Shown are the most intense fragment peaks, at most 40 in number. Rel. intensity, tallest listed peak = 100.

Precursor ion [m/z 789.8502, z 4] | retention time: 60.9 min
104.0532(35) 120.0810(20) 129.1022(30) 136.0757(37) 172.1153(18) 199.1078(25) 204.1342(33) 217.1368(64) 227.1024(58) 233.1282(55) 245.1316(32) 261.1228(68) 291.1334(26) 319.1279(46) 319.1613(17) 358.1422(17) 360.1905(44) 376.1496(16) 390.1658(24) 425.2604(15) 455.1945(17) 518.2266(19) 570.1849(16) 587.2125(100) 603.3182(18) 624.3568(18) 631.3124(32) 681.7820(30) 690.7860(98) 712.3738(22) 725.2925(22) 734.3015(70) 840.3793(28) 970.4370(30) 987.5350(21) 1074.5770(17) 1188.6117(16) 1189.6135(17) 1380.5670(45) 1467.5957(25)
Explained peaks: 104.05 imm. M | 129.10 y1-H2O+ | 136.08 imm. Y | 199.11 int PE-CO | 204.13 y2+ | 217.14 a2+ | 227.10 int PE | 233.13 int PY-CO | 245.13 b2+ | 261.12 int PY | 319.16 y3+ | 358.14 int PEM | 360.19 int PYV | 376.15 int DPY | 518.23 b5+ | 587.21 int PEMND | 603.32 a6+ | 631.31 b6+ | 681.78 y12-H2O++ | 690.79 y12++ | 712.37 y6+ | 725.29 y13-H2O++ | 734.30 y13++ | 840.38 y15++ | 970.44 y17++ | 1380.57 y12+ | 1467.60 y13+
Sequence: MLESGLPEMNDPYVLSPED[Dehydrated]DDDHQKDGK, 10% or MLESGLPEMNDPYVLSPEDDD[Dehydrated]DHQKDGK, 10% or MLESGLPEMNDPYVLSPEDD[Dehydrated]DDHQKDGK, 10% or MLESGLPEMNDPYVLSPEDDDD[Dehydrated]HQKDGK, 10% or none of these, 60%
The fragments leave the site open.
Neutral mass: 3155.372 Da

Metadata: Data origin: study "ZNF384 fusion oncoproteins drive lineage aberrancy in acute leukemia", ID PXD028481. Sample origin: Homo sapiens. Digestion enzyme: trypsin. Recorded with HCD fragmentation (instrument: Q Exactive).